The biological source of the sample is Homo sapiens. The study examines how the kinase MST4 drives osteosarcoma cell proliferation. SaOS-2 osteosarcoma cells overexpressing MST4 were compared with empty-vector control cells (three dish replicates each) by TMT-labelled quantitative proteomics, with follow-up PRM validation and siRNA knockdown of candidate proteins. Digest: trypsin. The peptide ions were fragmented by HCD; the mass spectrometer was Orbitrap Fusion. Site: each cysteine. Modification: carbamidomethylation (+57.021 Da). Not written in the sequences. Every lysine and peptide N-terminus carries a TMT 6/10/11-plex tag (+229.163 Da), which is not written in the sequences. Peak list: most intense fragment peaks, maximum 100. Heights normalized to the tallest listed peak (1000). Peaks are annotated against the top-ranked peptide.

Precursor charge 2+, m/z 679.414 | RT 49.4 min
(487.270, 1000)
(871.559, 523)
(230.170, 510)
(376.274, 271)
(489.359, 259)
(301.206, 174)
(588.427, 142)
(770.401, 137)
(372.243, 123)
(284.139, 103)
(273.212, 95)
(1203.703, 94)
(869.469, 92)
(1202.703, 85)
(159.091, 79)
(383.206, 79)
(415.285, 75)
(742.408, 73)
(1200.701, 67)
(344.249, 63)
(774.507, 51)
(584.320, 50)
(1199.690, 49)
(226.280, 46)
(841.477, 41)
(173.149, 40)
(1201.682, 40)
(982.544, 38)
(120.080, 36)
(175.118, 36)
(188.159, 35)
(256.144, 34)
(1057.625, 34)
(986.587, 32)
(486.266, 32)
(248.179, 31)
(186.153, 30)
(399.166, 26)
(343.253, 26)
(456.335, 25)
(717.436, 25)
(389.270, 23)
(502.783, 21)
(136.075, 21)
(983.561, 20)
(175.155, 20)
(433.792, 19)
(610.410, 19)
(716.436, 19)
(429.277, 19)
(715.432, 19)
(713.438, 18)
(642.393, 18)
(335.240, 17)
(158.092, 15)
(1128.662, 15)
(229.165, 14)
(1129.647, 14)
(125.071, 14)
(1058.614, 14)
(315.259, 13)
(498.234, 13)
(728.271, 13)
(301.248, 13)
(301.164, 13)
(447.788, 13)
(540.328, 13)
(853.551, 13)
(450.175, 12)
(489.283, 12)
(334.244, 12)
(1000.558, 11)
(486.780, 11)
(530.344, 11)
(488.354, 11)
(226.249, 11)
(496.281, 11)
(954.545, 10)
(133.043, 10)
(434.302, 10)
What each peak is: 487.270 = b3; 871.559 = y5; 230.170 = tag ion; 376.274 = y1; 489.359 = y2; 301.206 = b1; 588.427 = y3; 770.401 = b5; 372.243 = b2; 284.139 = PW internal; 273.212 = a1; 869.469 = b6; 159.091 = imm W; 383.206 = PWV internal; 742.408 = a5; 344.249 = a2; 774.507 = y4; 584.320 = b4; 841.477 = a6; 982.544 = b7; 256.144 = PW-CO internal; 1057.625 = y7; 986.587 = y6; 399.166 = DPW internal; 498.234 = DPWV internal
Proposed peptide: AADPWVLK, 0.99
Mods: only the fixed ones | Intensity explained: 75% | Backbone bonds with an ion: 7 of 7 | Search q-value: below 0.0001 | Source protein: Microtubule cross-linking factor 2 (MTCL2, O94964) | Measured neutral mass: 1356.813 Da | Residues the ladder does not order: none